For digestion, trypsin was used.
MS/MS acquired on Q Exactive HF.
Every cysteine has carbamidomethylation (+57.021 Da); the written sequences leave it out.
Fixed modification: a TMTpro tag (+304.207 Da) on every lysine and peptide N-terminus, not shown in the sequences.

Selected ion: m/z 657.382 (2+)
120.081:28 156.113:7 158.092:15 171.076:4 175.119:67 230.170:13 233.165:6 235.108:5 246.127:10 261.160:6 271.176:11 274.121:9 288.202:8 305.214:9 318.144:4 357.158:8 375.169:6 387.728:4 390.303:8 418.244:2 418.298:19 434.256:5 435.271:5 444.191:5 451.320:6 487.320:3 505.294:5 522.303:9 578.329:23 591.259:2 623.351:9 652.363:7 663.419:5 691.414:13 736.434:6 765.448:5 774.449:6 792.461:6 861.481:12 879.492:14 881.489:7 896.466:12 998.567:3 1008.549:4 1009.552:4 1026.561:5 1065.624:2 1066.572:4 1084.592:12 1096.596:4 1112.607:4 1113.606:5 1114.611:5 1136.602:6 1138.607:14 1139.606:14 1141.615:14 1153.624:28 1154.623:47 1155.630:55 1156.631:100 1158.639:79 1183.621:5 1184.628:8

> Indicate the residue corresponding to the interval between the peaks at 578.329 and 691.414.
The observed gap, 113.085, agrees with the residue mass of leucine or isoleucine (L/I), 113.084.

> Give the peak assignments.
120.081 is Imm-F | 158.092 is y1-NH3 | 175.119 is y1 | 271.176 is y2-NH3 | 288.202 is y2 | 305.214 is tag ion | 357.158 is CIT-H2O internal | 375.169 is CIT internal | 390.303 is a1 | 418.244 is y3-NH3 | 418.298 is b1 | 435.271 is y3 | 522.303 is y4 | 578.329 is b2 | 623.351 is y5 | 663.419 is a3 | 691.414 is b3 | 736.434 is y6 | 774.449 is b4-H2O | 792.461 is b4 | 861.481 is b5-H2O | 879.492 is b5 | 896.466 is y7 | 998.567 is a6 | 1008.549 is b6-H2O | 1009.552 is b6-H2O+i | 1026.561 is b6

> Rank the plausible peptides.
LCITSFLR
Match confidence: 99%

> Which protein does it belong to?
Alpha-fetoprotein (Afp, P02772), residues 506 to 513.

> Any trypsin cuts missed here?
None.

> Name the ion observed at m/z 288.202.
Identity of m/z 288.202: y2 - the last 2 residues (LR), charge 1+.